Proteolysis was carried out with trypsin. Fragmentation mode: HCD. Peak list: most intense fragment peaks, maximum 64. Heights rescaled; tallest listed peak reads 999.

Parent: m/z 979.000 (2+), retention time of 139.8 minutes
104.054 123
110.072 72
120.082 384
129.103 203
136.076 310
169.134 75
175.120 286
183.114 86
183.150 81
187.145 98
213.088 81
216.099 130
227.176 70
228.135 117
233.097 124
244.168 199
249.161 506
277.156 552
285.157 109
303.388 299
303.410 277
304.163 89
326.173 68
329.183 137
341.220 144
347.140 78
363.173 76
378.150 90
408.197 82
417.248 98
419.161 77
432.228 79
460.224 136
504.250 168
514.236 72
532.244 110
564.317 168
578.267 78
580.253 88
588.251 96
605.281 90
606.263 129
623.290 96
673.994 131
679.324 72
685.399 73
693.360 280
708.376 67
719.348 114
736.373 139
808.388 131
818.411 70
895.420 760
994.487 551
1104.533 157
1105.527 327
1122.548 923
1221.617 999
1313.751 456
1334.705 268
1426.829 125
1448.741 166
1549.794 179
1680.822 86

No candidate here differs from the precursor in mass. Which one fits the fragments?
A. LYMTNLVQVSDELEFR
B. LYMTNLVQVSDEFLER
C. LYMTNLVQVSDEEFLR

Answer: B
Count of matched b and y ions: 16 for A, 18 for B and 16 for C.

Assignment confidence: 99%
Labelled peaks: y1 175.120, y2 304.163, y3 417.248, y4 564.317, y5 693.360, y6 808.388, y7 895.420, y8 994.487, y9 1122.548, y10 1221.617, y11 1334.705, y12 1448.741, y13 1549.794, y14 1680.822, b2 277.156, b3 408.197, b5 623.290, b6 736.373, y9-H2O 1104.533, y9-NH3 1105.527, b5-H2O 605.281, b5-NH3 606.263, b6-NH3 719.348, b7-NH3 818.411, a2 249.161, a6 708.376, internal TN 216.099, internal NL 228.135, internal MT 233.097, internal TNL 329.183, internal LVQ 341.220, internal MTN 347.140, internal MTNL 460.224, imm(M) 104.054, imm(F) 120.082, imm(Y) 136.076